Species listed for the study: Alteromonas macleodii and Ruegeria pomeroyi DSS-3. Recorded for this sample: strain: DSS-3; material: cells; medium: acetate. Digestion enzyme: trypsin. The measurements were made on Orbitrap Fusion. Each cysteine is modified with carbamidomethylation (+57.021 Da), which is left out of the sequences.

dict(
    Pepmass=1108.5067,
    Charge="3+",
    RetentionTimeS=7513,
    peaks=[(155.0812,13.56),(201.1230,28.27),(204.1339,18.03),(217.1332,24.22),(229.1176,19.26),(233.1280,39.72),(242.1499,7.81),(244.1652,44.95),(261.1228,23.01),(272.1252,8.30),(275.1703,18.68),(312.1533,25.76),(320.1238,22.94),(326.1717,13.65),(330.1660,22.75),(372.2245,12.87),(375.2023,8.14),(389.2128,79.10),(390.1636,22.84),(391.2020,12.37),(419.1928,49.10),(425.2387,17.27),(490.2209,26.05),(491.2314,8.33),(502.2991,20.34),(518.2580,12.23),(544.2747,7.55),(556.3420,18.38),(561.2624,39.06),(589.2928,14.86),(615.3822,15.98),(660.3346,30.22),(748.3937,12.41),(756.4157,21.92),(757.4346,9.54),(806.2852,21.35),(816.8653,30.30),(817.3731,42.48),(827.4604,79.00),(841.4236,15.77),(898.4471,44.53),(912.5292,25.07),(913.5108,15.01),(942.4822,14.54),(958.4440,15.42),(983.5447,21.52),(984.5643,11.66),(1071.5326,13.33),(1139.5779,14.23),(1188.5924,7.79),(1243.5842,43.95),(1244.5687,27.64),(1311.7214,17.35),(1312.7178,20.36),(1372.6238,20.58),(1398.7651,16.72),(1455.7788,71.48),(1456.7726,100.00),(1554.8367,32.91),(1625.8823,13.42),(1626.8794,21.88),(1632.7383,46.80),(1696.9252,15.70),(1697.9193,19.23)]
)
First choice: DITLQSENGMLGMGPFPYEGDEDPDLINAGK [90%]
Intensity explained: 38%
Bonds covered: 14 of 30
Organism: Ruegeria pomeroyi
Order taken from the database: D1-I2, L4-G9, M10-F16, P17-Y18, G20-D21, P24-D25, G30-K31
Identified fragments: a2 201.1230, y2 204.1339, b2 229.1176, y3 275.1703, b3-H2O 312.1533, int(PDL) 326.1717, b3 330.1660, y4 389.2128, int(PYE) 390.1636, b4-H2O 425.2387, y5 502.2991, y6 615.3822, y15++ 816.8653, y15++ isotope 817.3731, y8 827.4604, y9 942.4822, b9 958.4440, y10 1071.5326, y12 1243.5842, y13 1372.6238, y15 1632.7383
Probably mixed in: VDGFVAAVGSGGTLAGVAEALQPK (2+, m/z 1107.59): y2 244.1652, b3 272.1252, y3 372.2245, b4 419.1928, b5 518.2580, y5 556.3420, b6 589.2928, b7 660.3346, y10 983.5447, y14 1311.7214, y15 1398.7651, y16 1455.7788, y17 1554.8367, y18 1625.8823, y19 1696.9252